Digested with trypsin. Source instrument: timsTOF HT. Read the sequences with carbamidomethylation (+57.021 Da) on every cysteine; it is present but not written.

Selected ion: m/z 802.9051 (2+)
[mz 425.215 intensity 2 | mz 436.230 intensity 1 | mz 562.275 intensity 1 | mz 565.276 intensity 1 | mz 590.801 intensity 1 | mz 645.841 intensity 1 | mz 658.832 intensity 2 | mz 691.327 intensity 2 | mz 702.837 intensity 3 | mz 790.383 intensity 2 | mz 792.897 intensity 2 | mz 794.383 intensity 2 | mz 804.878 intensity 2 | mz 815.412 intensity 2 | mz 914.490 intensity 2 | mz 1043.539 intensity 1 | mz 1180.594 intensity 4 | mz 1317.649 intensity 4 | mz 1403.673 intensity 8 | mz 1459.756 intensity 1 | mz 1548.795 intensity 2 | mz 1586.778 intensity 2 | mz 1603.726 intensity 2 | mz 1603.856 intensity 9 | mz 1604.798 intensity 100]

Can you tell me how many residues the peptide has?
A total of 13 residues.

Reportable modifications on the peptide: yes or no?
No, there is none to report.

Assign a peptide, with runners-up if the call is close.
* TVSHHEVIHEFNR, probability 99%

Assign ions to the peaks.
425.215 b(4), 436.230 y(3), 562.275 b(5), 565.276 y(4), 590.801 y(9)++, 658.832 b(11)++, 691.327 b(6), 702.837 y(11)++, 790.383 b(7), 794.383 precursor-NH3++, 815.412 y(6), 914.490 y(7), 1043.539 y(8), 1180.594 y(9), 1317.649 y(10), 1604.798 precursor

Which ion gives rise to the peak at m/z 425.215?
You are looking at b(4) at m/z 425.215, which corresponds to the first 4 residues (TVSH), charge 1+.

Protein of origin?
3-hydroxy-3-methylglutaryl coenzyme A reductase (D1632_16765, A0A3M7L5U3), residues 426 to 438 (shared; other genes: 1).

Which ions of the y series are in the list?
y3, y4, y6, y7, y8, y9, y10 and y11.